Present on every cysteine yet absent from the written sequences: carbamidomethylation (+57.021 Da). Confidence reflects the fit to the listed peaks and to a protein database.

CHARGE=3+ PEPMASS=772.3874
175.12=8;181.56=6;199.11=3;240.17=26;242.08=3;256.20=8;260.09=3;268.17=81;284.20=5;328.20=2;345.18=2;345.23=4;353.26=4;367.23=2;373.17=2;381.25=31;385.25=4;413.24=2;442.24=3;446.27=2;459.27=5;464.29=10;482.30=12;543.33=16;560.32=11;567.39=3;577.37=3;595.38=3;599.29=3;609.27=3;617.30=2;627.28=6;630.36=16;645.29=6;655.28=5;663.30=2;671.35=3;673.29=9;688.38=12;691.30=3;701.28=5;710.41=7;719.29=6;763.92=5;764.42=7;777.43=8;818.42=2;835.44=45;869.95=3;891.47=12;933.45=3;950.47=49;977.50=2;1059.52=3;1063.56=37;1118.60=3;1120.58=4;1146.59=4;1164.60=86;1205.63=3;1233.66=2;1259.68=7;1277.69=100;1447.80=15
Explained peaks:
| m/z | ion |
|---|---|
| 175.12 | y_1 |
| 345.23 | y_2 |
| 446.27 | y_3 |
| 543.33 | y_4 |
| 630.36 | y_5 |
| 777.43 | y_6 |
| 891.47 | y_7 |
| 1118.60 | y_9 |
| 1205.63 | y_10 |
| 260.09 | b_3 |
| 373.17 | b_4 |
| 328.20 | y_2-NH3 |
| 242.08 | b_3-H2O |
| 345.18 | a_4 |
Candidate peptides: {"GSDLQYLGEFSGK[Acetyl]NFSPTK[Acetyl]R": 0.40, "anything else": 0.60}
Measured neutral mass: 2314.140 Da

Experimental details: Species of origin: Saccharomyces cerevisiae. The enzyme used for digestion was trypsin. MS2 spectra: HCD, acquired on Orbitrap Eclipse.